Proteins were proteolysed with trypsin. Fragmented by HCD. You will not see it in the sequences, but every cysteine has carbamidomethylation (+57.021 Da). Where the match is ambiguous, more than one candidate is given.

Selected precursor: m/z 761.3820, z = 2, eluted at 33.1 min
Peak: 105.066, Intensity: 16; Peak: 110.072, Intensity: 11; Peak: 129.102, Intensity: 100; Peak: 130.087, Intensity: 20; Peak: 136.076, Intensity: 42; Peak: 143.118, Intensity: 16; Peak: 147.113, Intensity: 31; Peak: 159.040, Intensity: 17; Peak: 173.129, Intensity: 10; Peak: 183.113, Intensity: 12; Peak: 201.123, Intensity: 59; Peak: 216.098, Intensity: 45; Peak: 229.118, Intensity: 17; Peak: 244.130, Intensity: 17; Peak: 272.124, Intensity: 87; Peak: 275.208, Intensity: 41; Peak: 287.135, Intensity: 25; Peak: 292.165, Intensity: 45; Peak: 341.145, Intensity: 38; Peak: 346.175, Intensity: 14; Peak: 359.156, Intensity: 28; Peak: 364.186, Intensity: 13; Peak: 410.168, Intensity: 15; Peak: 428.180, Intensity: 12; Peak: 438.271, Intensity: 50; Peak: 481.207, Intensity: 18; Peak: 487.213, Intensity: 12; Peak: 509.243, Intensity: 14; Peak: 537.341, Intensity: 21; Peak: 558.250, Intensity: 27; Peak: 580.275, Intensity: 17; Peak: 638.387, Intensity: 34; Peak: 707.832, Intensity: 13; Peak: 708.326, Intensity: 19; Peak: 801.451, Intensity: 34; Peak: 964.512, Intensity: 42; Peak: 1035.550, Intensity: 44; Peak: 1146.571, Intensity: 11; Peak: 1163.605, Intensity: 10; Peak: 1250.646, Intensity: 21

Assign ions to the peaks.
{"147.113": "y1", "275.208": "y2", "438.271": "y3", "537.341": "y4", "638.387": "y5", "801.451": "y6", "964.512": "y7", "1035.550": "y8", "1163.605": "y9", "1250.646": "y10", "159.040": "b1", "272.124": "b2", "359.156": "b3", "487.213": "b4", "558.250": "b5", "129.102": "y1-H2O", "130.087": "y1-NH3", "341.145": "b3-H2O", "244.130": "a2", "173.129": "int IS-CO", "183.113": "int IS-H2O", "201.123": "int IS", "216.098": "int SQ", "287.135": "int SQA", "292.165": "int YK", "346.175": "int YTV-H2O", "364.186": "int YTV", "410.168": "int YYT-H2O", "428.180": "int YYT", "136.076": "immonium Y"}

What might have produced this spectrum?
* [+43.0058]-DISQAYYTVYKK	99%

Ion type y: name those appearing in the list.
y1, y2, y3, y4, y5, y6, y7, y8, y9 and y10.

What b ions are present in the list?
b1, b2, b3, b4 and b5.